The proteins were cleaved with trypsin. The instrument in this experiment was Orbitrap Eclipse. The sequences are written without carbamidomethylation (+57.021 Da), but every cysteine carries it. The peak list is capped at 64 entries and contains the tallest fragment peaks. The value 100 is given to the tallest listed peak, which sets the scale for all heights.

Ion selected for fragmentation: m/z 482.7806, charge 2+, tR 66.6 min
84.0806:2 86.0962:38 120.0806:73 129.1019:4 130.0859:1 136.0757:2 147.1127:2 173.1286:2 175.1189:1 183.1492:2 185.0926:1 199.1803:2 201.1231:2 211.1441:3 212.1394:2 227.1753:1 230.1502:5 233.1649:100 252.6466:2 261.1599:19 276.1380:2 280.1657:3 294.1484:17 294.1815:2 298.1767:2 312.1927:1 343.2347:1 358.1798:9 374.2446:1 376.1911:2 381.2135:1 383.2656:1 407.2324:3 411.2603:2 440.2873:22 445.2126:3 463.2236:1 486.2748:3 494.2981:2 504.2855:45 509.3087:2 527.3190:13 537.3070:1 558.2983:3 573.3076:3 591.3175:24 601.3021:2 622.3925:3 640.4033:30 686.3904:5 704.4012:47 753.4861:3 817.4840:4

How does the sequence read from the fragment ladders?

The neutral mass calculated from the precursor m/z 482.7806 and charge 2+ is 963.547 Da.

Reading from the C-terminal end, the y series starts at water plus a proton (19.018):
y1 147.1127: +128.0949 = K
y2 294.1484: +147.0357 = M(+15.99)
y3 407.2324: +113.0840 = L/I
y4 504.2855: +97.0531 = P
y5 591.3175: +87.0320 = S
y6 704.4012: +113.0837 = L/I
y7 817.4840: +113.0828 = L/I
From the last y ion to the whole peptide (MH+): 147.07 = F

The b series is read from the N-terminus and starts from a proton (1.007):
b2 261.1599: +260.1526 = perhaps F + L/I (order unknown)
b3 374.2446: +113.0847 = L/I

Peptide: FILSPLM[Oxidation]K | calculated mass: 963.546 Da. These steps cannot tell L from I.

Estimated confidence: very strong
Matched peaks:
- a2, 233.1649
- imm F, 120.0806
- y6, 704.4012
- y4, 504.2855
- imm L/I, 86.0962
- y6-CH4SO, 640.4033
- y5, 591.3175
- y4-CH4SO, 440.2873
- b2, 261.1599
- y2, 294.1484
- y5-CH4SO, 527.3190
- int(PLM[Oxidation]), 358.1798
- y6-H2O, 686.3904
- y2-CH4SO, 230.1502
- y1-H2O, 129.1019
- y7, 817.4840
- y3, 407.2324
- int(SPLM[Oxidation]), 445.2126
- int(LSP-H2O), 280.1657
- y5-H2O, 573.3076
- y4-H2O, 486.2748
- int(PL), 211.1441
- y7-CH4SO, 753.4861
- int(PL-CO), 183.1492
- int(IL-CO), 199.1803
- int(LS), 201.1231
- y2-H2O, 276.1380
- int(LSP), 298.1767
- y1, 147.1127
- y4++, 252.6466
- imm K-NH3, 84.0806
- int(ILSP), 411.2603
- int(LS-CO), 173.1286
- y1-NH3, 130.0859
- y3-CH4SO, 343.2347
- int(IL), 227.1753
- b3, 374.2446
- int(SP), 185.0926